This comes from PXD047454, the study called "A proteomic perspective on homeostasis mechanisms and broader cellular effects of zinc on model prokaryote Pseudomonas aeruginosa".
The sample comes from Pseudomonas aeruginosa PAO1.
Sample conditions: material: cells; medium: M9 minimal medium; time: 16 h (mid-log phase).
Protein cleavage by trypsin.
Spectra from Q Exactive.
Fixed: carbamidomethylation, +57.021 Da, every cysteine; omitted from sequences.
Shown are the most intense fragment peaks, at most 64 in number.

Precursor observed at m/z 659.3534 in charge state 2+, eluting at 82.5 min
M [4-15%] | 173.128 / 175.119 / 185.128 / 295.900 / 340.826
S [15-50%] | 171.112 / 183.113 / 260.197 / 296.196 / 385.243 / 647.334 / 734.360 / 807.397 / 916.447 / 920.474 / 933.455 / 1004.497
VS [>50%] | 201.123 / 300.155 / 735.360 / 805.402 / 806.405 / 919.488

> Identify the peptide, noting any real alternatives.
LSLAQASSQGDLK - firm, 99%

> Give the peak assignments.
173.128 a2 | 183.113 b2-H2O | 185.128 int LA | 201.123 b2 | 260.197 y2 | 296.196 b3-H2O | 385.243 b4 | 647.334 y6 | 734.360 y7 | 805.402 y8 | 933.455 y9 | 1004.497 y10

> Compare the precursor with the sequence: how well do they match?
m/z (calc) = 659.3541; error = -1.0 ppm.